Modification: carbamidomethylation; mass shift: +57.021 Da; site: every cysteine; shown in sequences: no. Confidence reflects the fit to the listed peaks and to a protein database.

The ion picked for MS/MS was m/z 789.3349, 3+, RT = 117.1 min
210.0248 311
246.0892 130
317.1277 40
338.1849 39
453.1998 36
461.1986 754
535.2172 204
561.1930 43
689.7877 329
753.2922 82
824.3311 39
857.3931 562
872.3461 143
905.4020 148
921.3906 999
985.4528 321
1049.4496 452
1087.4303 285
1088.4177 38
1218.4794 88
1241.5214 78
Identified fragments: 246.0892 [b2] | 317.1277 [b3] | 461.1986 [y8++] | 561.1930 [b5] | 753.2922 [y6] | 824.3311 [y7] | 857.3931 [y8-CH4SO] | 872.3461 [b8] | 921.3906 [y8] | 985.4528 [y10-CH4SO] | 1049.4496 [y10] | 1087.4303 [b11] | 1218.4794 [b12]
Sequence: MNAEDPDVGTGMVGAPACGDVM(ox)R (fairly confident, 90%)
Chemical formula: C93H152N28O36S4; Theoretical neutral mass: 2364.9807 Da; Cleavages seen: 10 of 22; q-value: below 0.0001; Protein's organism: Pseudomonas putida

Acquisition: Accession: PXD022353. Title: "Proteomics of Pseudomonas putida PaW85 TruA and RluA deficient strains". Source organism: Pseudomonas putida KT2440. Recorded for this sample: strain: PaW85 (KT2440 isogenic); material: whole cells; genotype: wild type; medium: M9 glucose + casamino acids; time: mid-log phase. Proteins were digested with trypsin. Run on LTQ Orbitrap XL.